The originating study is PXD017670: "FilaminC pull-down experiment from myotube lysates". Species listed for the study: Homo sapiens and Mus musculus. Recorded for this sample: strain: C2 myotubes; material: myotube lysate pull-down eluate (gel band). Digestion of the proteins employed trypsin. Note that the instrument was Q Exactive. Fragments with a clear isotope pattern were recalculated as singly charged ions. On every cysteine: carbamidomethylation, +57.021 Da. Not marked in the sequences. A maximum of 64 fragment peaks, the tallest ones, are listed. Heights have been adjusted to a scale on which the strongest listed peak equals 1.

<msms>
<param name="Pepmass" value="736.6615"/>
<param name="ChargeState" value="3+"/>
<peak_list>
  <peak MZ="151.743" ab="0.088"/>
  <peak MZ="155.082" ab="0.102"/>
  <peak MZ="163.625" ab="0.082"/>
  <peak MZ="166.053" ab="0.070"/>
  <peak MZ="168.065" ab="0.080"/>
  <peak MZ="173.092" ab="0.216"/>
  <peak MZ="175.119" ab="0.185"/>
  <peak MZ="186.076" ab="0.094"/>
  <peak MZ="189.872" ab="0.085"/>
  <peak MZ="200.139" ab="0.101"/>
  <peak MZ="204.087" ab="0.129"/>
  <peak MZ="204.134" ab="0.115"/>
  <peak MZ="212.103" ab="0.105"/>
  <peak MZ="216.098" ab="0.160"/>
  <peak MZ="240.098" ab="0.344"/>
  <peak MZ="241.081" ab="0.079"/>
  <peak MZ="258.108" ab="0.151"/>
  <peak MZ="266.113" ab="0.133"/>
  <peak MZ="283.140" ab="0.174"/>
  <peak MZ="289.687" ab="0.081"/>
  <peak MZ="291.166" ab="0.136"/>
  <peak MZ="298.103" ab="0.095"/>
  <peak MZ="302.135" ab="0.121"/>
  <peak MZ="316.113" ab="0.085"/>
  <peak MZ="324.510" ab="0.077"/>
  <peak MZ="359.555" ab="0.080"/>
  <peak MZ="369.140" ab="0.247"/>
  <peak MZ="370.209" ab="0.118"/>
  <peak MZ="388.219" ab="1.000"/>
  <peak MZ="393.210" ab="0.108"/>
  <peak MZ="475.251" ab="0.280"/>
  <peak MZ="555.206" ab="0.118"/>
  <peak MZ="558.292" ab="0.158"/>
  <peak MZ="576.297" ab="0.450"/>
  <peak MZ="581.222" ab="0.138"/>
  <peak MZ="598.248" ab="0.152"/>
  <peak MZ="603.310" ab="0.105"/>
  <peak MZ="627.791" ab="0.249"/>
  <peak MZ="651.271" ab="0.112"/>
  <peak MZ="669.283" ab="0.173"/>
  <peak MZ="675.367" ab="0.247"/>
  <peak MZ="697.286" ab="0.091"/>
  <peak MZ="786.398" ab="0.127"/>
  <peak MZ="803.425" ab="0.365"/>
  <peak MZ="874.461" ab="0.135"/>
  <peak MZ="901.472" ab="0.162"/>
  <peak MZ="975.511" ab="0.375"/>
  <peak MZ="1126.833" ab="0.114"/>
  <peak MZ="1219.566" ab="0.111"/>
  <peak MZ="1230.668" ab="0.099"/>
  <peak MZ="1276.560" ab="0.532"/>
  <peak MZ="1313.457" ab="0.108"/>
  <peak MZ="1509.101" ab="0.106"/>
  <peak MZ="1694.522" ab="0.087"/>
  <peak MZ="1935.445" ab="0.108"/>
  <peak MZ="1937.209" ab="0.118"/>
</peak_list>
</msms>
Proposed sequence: [+26.0157]-QQEGEASSQDM[+15.9949]TAQVTSPSGK
Certainty: fairly high, 90%
Theoretical neutral mass: 2206.9648 Da | Precursor error: -1.0 ppm | Matched intensity: 61% | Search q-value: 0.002 | Order taken from the database: E3-E5, S7-M11, G20-K21
Ions assigned: y2 (204.134), y3 (291.166), y4 (388.219), y5 (475.251), y6 (576.297), y7 (675.367), y8 (803.425), y9 (874.461), y10 (975.511), b1 (155.082), b2 (283.140), b5 (598.248), b6 (669.283), y4-H2O (370.209), y6-H2O (558.292), y8-NH3 (786.398), y8-H2O++ (393.210), y12-H2O (1219.566), b2-NH3 (266.113), b5-NH3 (581.222), b6-H2O (651.271), internal-TA (173.092), internal-SQ (216.098), internal-QE-H2O (240.098), internal-QE (258.108), internal-EGE-H2O (298.103), internal-EGE (316.113)